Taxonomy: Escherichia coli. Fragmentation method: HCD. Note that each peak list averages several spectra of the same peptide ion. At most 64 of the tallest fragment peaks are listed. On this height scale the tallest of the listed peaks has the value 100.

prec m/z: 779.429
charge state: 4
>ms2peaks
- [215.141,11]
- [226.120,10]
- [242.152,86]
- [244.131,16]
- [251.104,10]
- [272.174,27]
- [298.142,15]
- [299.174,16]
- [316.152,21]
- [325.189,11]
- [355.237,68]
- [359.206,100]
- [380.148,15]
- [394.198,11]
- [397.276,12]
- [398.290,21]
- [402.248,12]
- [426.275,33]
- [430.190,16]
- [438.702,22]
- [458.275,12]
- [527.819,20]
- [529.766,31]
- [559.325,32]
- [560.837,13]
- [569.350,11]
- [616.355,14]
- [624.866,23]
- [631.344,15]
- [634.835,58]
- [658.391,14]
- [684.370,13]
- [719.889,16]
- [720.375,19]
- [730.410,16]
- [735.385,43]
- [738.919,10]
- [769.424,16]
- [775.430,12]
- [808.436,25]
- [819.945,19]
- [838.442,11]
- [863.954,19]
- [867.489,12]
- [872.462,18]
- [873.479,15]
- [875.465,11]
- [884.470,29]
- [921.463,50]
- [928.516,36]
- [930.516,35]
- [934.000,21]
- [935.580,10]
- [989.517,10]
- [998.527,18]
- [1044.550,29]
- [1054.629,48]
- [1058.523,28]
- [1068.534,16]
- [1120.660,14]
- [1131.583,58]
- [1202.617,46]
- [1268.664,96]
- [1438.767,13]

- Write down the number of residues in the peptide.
  28 residues long.

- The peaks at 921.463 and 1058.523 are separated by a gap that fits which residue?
  The separation is 137.060, consistent with histidine (H) at residue mass 137.059.

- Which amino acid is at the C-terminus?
  R, arginine.

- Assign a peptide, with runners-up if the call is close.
  RLKPLNVNGQQVETVGIPIHWGFEGVAR (confidence 0.99)

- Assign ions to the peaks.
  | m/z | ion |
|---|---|
| 325.189 | internal PLN |
| 398.290 | b3 |
| 402.248 | y4 |
| 529.766 | y9^2 |
| 560.837 | b10^2 |
| 616.355 | b17^3 |
| 624.866 | b11^2 |
| 634.835 | y11^2 |
| 719.889 | y13^2 |
| 730.410 | b13-NH3^2 |
| 735.385 | y7 |
| 738.919 | b13^2 |
| 769.424 | y14^2 |
| 819.945 | y15^2 |
| 867.489 | b16^2 |
| 875.465 | y16-H2O^2 |
| 884.470 | y16^2 |
| 921.463 | y8 |
| 934.000 | y17^2 |
| 935.580 | b8 |
| 989.517 | y18-NH3^2 |
| 1058.523 | y9 |
| 1120.660 | b10 |
| 1268.664 | y11 |
| 1438.767 | y13 |

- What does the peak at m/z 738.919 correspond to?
  Peak at m/z 738.919, assigned b13^2: the first 13 residues (RLKPLNVNGQQVE), charge 2+.

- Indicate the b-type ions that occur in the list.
  b3, b8, b10, b11, b13, b16 and b17.

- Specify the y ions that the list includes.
  y4, y7, y8, y9, y11, y13, y14, y15, y16 and y17.

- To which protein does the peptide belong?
  Formate dehydrogenase, nitrate-inducible, major subunit (fdnG, P24183), residues 956 to 983.